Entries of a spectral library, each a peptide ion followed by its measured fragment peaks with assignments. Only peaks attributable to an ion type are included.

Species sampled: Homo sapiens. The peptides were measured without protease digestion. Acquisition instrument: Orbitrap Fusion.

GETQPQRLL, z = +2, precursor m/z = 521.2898
101.071[2] "Imm-Q"
159.077[6] "a2"
187.072[9] "b2"
212.103[3] "internal-TQ-H2O"
226.119[2] "internal-QP"
230.114[7] "internal-TQ"
270.109[5] "b3-H2O"
288.120[2] "b3"
313.703[3] "y5(2+)"
382.220[5] "internal-PQR"
398.168[2] "b4-H2O"
401.288[4] "y3"
495.304[2] "internal-PQRL"
512.320[1] "y4-NH3"
529.346[4] "y4"
609.373[3] "y5-NH3"
626.400[100] "y5"
737.432[6] "y6-NH3"
754.459[6] "y6"
797.392[2] "b7"
855.505[11] "y7"
How sure: almost certain

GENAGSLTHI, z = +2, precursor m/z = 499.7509
101.070[4] "internal-AG-CO"
102.055[15] "Imm-E"
110.071[45] "Imm-H"
129.066[4] "internal-AG"
158.093[22] "internal-NA-CO"
159.077[62] "a2"
169.061[4] "b2-H2O"
186.088[19] "internal-NA"
187.072[53] "b2"
211.119[2] "internal-TH-CO"
221.103[4] "internal-TH-H2O"
226.083[11] "internal-EN-H2O"
239.114[34] "internal-TH"
244.093[4] "internal-EN"
251.151[9] "y2-H2O"
269.161[100] "y2"
273.119[3] "a3"
283.105[6] "b3-H2O"
301.115[24] "b3"
344.157[4] "a4"
352.198[11] "y3-H2O"
370.208[42] "y3"
372.152[3] "b4"
439.230[3] "internal-SLTH"
483.294[14] "y4"
552.313[3] "y5-H2O"
570.325[18] "y5"
609.338[13] "y6-H2O"
627.348[66] "y6"
680.372[5] "y7-H2O"
698.384[24] "y7"
795.403[17] "y8-NH3"
812.424[17] "y8"
How sure: almost certain

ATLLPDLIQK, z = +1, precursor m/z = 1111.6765
147.113[10] "y1"
257.162[15] "y2-H2O"
275.173[30] "y2"
286.177[17] "b3"
611.343[15] "b6"
706.414[15] "b7-H2O"
713.422[100] "y6"
How sure: almost certain

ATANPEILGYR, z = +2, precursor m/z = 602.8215
102.055[1] "Imm-E"
136.076[6] "Imm-Y"
145.097[7] "a2"
155.082[9] "b2-H2O"
158.093[4] "y1-NH3"
173.092[9] "b2"
175.119[5] "y1"
186.088[2] "internal-AN"
199.108[2] "internal-PE-CO"
212.103[1] "internal-NP"
226.119[7] "b3-H2O"
227.103[7] "internal-PE"
287.136[2] "internal-TAN"
321.155[1] "y2-NH3"
340.186[2] "internal-PEI"
341.146[2] "b4-NH3"
395.205[9] "y3"
424.239[8] "y7(2+)"
491.263[1] "y4-NH3"
508.289[13] "y4"
621.375[17] "y5"
732.405[4] "y6-H2O"
750.416[15] "y6"
829.461[5] "y7-H2O"
847.469[100] "y7"
944.476[3] "y8-NH3"
961.517[16] "y8"
1032.546[17] "y9"
How sure: almost certain